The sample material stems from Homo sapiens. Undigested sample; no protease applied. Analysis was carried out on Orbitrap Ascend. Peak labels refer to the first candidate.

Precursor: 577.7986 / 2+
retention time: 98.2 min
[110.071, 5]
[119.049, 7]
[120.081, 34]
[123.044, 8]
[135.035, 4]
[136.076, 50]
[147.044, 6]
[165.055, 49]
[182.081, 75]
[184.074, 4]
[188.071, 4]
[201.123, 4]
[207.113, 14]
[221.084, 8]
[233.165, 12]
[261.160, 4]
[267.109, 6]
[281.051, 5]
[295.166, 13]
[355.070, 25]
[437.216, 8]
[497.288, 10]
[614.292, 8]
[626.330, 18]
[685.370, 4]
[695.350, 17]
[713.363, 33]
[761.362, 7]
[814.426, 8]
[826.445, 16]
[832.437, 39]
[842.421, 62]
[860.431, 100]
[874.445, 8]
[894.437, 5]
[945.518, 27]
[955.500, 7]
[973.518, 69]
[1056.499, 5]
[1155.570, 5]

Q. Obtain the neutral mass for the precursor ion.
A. 1153.583 Da, which is the difference m/z − 1.00728 multiplied by 2.

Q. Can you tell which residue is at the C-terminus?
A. Tyrosine (Y)

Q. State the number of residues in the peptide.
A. 9 residues.

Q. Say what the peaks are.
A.
m/z 110.07: Imm-H
m/z 120.08: Imm-F
m/z 136.08: Imm-Y
m/z 182.08: y(1)
m/z 233.17: a(2)
m/z 261.16: b(2)
m/z 267.11: internal HE
m/z 295.17: y(2)
m/z 497.29: b(4)
m/z 626.33: b(5)
m/z 685.37: a(6)
m/z 695.35: b(6)-18
m/z 713.36: b(6)
m/z 832.44: a(7)
m/z 842.42: b(7)-18
m/z 860.43: b(7)
m/z 894.44: y(7)
m/z 945.52: a(8)
m/z 955.50: b(8)-18
m/z 973.52: b(8)

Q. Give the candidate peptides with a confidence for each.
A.
1. FLVHESFLY (99%)

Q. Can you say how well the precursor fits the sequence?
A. Theoretical m/z 577.7977; mass error +1.6 ppm.

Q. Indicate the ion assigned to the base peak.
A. The m/z 860.431 peak is b(7), meaning the first 7 residues (FLVHESF), charge 1+.